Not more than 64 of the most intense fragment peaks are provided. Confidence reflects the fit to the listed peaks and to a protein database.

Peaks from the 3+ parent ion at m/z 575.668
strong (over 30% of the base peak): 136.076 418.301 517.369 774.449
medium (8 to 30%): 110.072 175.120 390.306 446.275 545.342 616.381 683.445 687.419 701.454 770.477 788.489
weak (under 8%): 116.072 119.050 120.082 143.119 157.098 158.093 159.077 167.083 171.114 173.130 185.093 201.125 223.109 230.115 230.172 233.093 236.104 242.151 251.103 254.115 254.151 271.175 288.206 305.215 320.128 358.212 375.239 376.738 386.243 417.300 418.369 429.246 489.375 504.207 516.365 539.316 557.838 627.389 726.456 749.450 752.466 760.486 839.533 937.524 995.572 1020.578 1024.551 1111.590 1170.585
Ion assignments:
  175.120 y1 +R
  288.206 y2 +L
  375.239 y3 +S
  446.275 y4 +A
  545.342 y5 +V
  616.381 y6 +A
  687.419 y7 +A
  774.449 y8 +S
  937.524 y9 +Y
  1024.551 y10 +S
  1111.590 y11 +S
  418.301 b1 +[TMTpro]-L
  517.369 b2 +V
  701.454 b4 +PS
  788.489 b5 +S
  158.093 y1-NH3
  271.175 y2-NH3
  358.212 y3-NH3
  429.246 y4-NH3
  683.445 b4-H2O
  770.477 b5-H2O
  1020.578 b7-H2O
  390.306 a1
  489.375 a2
  143.119 internal AV-CO
  157.098 internal PS-CO
  159.077 internal SA
  167.083 internal PS-H2O
  171.114 internal AV
  173.130 internal SL-CO
  185.093 internal PS
  201.125 internal SL
  223.109 internal SY-CO
  230.115 internal SAA
  233.093 internal SY-H2O
  242.151 internal AAV
  251.103 internal SY
  136.076 immonium Y
  305.215 whole tag
Interpretation: [TMTpro]-LVPSSYSAAVASLR (0.99)
Modifications: a TMTpro tag on the N-terminus
Formula: C71[13C]7H130N18[15N]2O23
Monoisotopic mass: 1723.9793 Da
Matched intensity: 84%
Bond coverage: 13 of 13
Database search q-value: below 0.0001
Neutral mass: 1723.982 Da
Residues whose order the peaks leave open: none

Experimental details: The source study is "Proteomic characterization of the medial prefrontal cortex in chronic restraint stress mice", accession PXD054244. The origin of the sample is Mus musculus. Conditions of this sample: material: medial prefrontal cortex. The digest was prepared with trypsin. Instrument of acquisition: Orbitrap Fusion Lumos.